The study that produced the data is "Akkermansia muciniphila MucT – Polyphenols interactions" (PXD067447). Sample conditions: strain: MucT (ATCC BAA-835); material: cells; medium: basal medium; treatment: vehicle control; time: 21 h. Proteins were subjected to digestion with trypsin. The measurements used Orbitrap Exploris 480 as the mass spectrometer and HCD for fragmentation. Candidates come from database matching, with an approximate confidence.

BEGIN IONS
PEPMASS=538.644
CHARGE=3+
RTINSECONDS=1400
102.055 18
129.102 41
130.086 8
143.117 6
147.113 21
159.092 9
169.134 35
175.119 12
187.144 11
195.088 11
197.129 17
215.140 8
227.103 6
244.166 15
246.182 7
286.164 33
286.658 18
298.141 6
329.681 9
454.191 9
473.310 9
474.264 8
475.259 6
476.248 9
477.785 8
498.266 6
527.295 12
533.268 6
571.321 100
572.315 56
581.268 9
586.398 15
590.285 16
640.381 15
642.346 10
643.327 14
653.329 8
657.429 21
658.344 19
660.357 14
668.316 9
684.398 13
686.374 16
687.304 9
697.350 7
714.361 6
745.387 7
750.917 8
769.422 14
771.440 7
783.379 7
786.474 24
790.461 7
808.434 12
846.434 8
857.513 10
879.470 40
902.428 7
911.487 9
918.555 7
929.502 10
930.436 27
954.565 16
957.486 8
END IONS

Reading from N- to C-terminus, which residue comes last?
It is lysine (K).

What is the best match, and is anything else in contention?
LTDKTTPAEALQVVK
Match confidence: confident

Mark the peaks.
y1+ (147.11), y2+ (246.18), y4+ (473.31), y5+ (586.40), y6+ (657.43), y7+ (786.47), y8+ (857.51), y9+ (954.57), y9++ (477.79), y14++ (750.92), b2+ (215.14), b6+ (660.36), b9+ (957.49), y1-H2O+ (129.10), y1-NH3+ (130.09), b2-H2O+ (197.13), b6-H2O+ (642.35), b6-NH3+ (643.33), a2+ (187.14), a9+ (929.50), int PAE (298.14), imm E (102.06)
Probable second peptide in the scan: ATRPTLETSPEWVK, 3+, precursor 538.95. Ions: b5+ (527.30), b6+ (640.38), y6+ (745.39), b7+ (769.42), y7+ (846.43)